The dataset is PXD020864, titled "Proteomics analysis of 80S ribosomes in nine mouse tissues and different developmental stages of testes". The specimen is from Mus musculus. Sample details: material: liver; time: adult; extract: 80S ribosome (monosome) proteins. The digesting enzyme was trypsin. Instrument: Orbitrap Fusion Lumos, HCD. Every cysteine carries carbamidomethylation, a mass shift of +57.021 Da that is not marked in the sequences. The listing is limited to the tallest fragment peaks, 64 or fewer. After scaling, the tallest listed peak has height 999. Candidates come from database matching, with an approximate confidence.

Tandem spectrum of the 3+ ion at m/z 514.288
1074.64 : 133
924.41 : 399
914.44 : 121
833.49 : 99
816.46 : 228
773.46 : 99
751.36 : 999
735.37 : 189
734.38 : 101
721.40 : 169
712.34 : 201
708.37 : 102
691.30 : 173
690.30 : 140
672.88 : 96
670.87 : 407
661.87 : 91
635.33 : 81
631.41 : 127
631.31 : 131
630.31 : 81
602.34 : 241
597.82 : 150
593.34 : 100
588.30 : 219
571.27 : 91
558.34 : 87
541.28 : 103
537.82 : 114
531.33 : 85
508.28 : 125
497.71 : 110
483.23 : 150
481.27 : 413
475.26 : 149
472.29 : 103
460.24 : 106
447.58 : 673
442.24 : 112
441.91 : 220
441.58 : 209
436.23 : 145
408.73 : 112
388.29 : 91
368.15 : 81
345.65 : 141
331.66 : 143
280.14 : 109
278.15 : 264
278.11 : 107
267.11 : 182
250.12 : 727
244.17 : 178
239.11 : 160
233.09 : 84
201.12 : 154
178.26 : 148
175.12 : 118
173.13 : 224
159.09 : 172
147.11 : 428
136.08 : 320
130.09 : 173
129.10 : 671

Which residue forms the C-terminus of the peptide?
That is lysine (K).

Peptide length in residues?
13 residues.

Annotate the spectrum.
129.10 y1-H2O, 130.09 y1-NH3, 147.11 y1, 173.13 a2, 201.12 b2, 368.15 internal THE, 388.29 y3, 408.73 y7-NH3^2, 447.58 y11^3, 481.27 y12^3, 508.28 parent-H2O^3, 537.82 y9^2, 593.34 y10-H2O^2, 602.34 y10^2, 631.41 y5, 661.87 y11-H2O^2, 670.87 y11^2, 708.37 b6, 721.40 y12^2, 816.46 y7-NH3, 833.49 y7, 1074.64 y9

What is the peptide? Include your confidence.
VTHELQAMKDKIK
Probability: 99%